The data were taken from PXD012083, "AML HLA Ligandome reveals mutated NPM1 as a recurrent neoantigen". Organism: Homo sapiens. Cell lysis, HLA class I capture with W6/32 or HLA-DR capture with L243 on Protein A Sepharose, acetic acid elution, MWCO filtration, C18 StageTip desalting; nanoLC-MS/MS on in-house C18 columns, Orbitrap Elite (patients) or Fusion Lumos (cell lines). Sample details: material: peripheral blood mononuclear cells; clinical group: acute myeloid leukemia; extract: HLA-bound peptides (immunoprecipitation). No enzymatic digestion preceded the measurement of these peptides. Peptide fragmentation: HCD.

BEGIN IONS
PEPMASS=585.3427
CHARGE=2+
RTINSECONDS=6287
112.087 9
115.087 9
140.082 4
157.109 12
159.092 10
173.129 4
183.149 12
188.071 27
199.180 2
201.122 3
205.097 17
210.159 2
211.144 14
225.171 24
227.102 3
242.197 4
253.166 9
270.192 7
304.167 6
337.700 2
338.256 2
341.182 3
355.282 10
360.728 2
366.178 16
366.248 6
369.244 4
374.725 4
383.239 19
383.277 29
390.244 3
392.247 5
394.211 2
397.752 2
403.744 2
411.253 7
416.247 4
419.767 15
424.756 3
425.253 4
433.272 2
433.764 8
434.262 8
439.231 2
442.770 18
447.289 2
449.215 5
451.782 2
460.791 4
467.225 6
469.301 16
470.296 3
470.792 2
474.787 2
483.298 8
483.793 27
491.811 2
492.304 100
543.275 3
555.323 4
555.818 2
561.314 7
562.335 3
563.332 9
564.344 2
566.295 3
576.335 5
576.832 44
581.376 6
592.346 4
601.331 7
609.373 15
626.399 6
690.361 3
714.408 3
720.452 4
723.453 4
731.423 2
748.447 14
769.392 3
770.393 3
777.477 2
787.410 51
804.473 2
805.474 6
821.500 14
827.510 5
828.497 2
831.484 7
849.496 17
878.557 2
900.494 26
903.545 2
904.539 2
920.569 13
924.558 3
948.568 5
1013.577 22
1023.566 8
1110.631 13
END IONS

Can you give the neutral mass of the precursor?
Taking the proton mass 1.00728 off the m/z and then multiplying by 2 gives 1168.671 Da.

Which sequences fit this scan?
{"RLIPERTVW": "very strong"}

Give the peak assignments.
112.087 -> imm R-17, 159.092 -> imm W, 173.129 -> internal TV-28, 183.149 -> internal IP-28, 201.122 -> internal TV, 205.097 -> y1, 211.144 -> internal IP, 227.102 -> internal PE, 242.197 -> a2, 253.166 -> b2-17, 270.192 -> b2, 304.167 -> y2, 355.282 -> a3, 366.248 -> b3-17, 374.725 -> b6-17^2, 383.239 -> b6^2, 383.277 -> b3, 394.211 -> y6^2, 424.756 -> b7-18^2, 425.253 -> b7-17^2, 433.764 -> b7^2, 434.262 -> b7^2 M+1, 474.787 -> b8-17^2, 483.298 -> b8^2, 561.314 -> y4, 576.335 -> precursor-18^2, 576.832 -> precursor-17^2, 581.376 -> a5, 592.346 -> b5-17, 609.373 -> b5, 690.361 -> y5, 748.447 -> b6-17, 769.392 -> y6-18, 787.410 -> y6, 849.496 -> b7-17, 900.494 -> y7, 948.568 -> b8-17, 1013.577 -> y8

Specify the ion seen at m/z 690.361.
What appears at m/z 690.361 is y5, namely the last 5 residues (ERTVW), charge 1+.

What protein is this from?
Serine/threonine-protein kinase Nek6 (NEK6, Q9HC98), residues 142 to 150 (shared; other genes: 1).